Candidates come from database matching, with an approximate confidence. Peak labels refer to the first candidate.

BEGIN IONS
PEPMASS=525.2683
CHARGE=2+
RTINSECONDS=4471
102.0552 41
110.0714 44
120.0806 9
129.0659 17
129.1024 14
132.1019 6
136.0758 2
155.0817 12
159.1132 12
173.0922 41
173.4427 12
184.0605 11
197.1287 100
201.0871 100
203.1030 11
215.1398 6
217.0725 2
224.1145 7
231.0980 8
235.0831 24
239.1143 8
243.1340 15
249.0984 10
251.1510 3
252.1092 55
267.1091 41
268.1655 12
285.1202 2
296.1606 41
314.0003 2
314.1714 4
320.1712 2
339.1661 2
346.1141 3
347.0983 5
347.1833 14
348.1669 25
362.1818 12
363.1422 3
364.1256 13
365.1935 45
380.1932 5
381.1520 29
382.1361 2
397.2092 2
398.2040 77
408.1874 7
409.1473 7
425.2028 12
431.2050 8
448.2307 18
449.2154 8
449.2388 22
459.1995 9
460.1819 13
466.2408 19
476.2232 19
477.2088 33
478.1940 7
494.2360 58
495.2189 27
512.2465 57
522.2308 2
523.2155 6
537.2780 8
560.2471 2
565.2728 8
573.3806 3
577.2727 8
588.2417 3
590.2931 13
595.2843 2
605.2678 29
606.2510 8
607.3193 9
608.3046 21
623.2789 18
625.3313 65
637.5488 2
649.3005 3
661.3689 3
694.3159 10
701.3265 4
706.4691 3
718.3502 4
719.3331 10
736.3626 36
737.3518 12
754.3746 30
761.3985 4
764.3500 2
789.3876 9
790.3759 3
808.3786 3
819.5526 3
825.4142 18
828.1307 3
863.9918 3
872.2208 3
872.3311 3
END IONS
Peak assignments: 132.1019 -> y_1 | 398.2040 -> y_3 | 512.2465 -> y_4 | 625.3313 -> y_5 | 754.3746 -> y_6 | 825.4142 -> y_7 | 296.1606 -> b_3 | 425.2028 -> b_4 | 789.3876 -> b_7 | 243.1340 -> y_2-18 | 380.1932 -> y_3-18 | 494.2360 -> y_4-18 | 495.2189 -> y_4-17 | 607.3193 -> y_5-18 | 608.3046 -> y_5-17 | 736.3626 -> y_6-18 | 737.3518 -> y_6-17 | 808.3786 -> y_7-17 | 197.1287 -> a_2 | 268.1655 -> a_3 | 397.2092 -> a_4 | 761.3985 -> a_7 | 173.0922 -> int AE-28 | 201.0871 -> int AE | 224.1145 -> int NH-28 | 239.1143 -> int HE-28 | 249.0984 -> int HE-18 | 252.1092 -> int NH | 267.1091 -> int HE | 314.1714 -> int IAE | 363.1422 -> int NHE-18 | 365.1935 -> int LNH | 381.1520 -> int NHE | 102.0552 -> imm. E | 110.0714 -> imm. H
Suggested sequence: (-17.03)-QIAELNHEL - 99%
Formula: C46H72N12O16 | Precursor error: +3.0 ppm | Explained intensity: 65% | Source protein: Ecotropic viral integration site 5 protein homolog (EVI5, O60447) | Protein positions: 699-707 | Species: Homo sapiens | Neutral mass: 1048.522 Da | Order not shown by the fragments: Q1-I2

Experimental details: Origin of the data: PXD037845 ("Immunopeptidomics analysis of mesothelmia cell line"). The sample was obtained from Homo sapiens. No protease was used to prepare these peptides. Data acquired on Orbitrap Fusion.